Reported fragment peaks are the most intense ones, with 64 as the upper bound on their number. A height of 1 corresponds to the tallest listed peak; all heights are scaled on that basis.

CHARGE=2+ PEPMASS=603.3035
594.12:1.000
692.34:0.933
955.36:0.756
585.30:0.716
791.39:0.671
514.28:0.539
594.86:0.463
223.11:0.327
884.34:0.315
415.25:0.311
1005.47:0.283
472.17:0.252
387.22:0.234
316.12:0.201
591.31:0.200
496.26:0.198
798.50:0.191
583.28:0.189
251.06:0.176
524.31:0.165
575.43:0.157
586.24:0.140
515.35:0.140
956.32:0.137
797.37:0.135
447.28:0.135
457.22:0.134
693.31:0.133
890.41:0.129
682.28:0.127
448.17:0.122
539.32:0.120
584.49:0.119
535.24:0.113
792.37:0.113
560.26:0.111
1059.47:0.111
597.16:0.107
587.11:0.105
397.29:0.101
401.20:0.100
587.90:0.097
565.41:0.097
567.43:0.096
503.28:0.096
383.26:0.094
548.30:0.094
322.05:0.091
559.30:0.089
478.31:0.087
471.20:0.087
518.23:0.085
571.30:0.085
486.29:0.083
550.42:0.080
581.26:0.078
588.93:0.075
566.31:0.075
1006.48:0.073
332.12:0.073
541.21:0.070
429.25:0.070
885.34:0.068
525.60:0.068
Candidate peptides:
* SLDVVSGTDGQK (99%)
PTMs: none | Calculated monoisotopic mass: 1204.5935 Da | Explained intensity: 47% | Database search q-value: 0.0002 | Precursor neutral mass: 1204.592 Da | Stretches of unproven order: S1-L2, S6-G7, G10-Q11
Identified fragments: 316.12 (b3); 332.12 (y3); 387.22 (a4); 397.29 (b4-H2O); 415.25 (b4); 429.25 (y4-H2O); 447.28 (y4); 486.29 (a5); 496.26 (b5-H2O); 503.28 (y10(2+)); 514.28 (b5); 515.35 (b5+i); 548.30 (y5); 583.28 (b6-H2O); 594.12 (prec-H2O(2+)); 692.34 (y7); 693.31 (y7+i); 791.39 (y8); 792.37 (y8+i); 890.41 (y9); 1005.47 (y10); 1006.48 (y10+i); 1059.47 (b11)

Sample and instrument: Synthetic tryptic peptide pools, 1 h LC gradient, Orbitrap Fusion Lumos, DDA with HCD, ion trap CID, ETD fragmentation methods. Experimental condition: run type: standard; material: synthetic tryptic peptide pool. Fragmentation: CID. Fragment m/z values are accurate only to about 0.5. The peptides are synthetic standards.